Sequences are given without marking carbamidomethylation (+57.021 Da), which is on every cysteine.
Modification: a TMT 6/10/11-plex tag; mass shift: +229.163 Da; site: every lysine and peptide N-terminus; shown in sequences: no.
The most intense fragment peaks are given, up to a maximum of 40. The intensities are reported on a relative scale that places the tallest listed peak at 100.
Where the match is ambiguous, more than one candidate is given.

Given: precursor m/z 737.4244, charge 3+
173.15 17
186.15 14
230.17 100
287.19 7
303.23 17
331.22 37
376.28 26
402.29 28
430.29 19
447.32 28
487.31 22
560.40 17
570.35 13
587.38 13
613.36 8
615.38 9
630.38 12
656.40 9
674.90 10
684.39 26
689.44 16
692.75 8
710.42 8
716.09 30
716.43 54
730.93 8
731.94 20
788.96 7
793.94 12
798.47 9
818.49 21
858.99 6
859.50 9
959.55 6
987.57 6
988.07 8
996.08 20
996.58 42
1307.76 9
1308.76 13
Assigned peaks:
* 376.28 = y1
* 447.32 = y2
* 560.40 = y3
* 689.44 = y4
* 818.49 = y5
* 731.94 = y8^2+
* 788.96 = y9^2+
* 331.22 = b1
* 430.29 = b2
* 487.31 = b3
* 674.90 = y7-NH3^2+
* 570.35 = b4-CH4SO
* 684.39 = b5-CH4SO
* 303.23 = a1
* 402.29 = a2
* 716.09 = parent-CH4SO^3+
* 230.17 = cleaved tag
* 716.43 = parent-CH4SO^3+ M+1
Match: TVGM[Oxidation]NPW[Trp->Kynurenin]KEEIAK (probable, 85%); else other (outside chance, 15%)
Modifications: oxidation on M4 and oxidation to kynurenine on W7; Elemental formula: C90[13C]12H167N20[15N]3O28S; Bond coverage: 10 of 12; From protein: Malate dehydrogenase (Oxaloacetate-decarboxylating) (NADP(+)) (Dhaf_3085, B8G047); Measured neutral mass: 2209.251 Da; Order not fixed by the main ion series: P6-K8

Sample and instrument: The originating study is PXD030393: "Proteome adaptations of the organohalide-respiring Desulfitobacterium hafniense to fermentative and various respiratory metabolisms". The sample material stems from Desulfitobacterium hafniense DCB-2. The sample: strain: DCB-2; material: cells; extract: OFF-Gel peptide fraction; fraction: 07. Enzyme: trypsin. Acquisition: HCD on Orbitrap Fusion Lumos.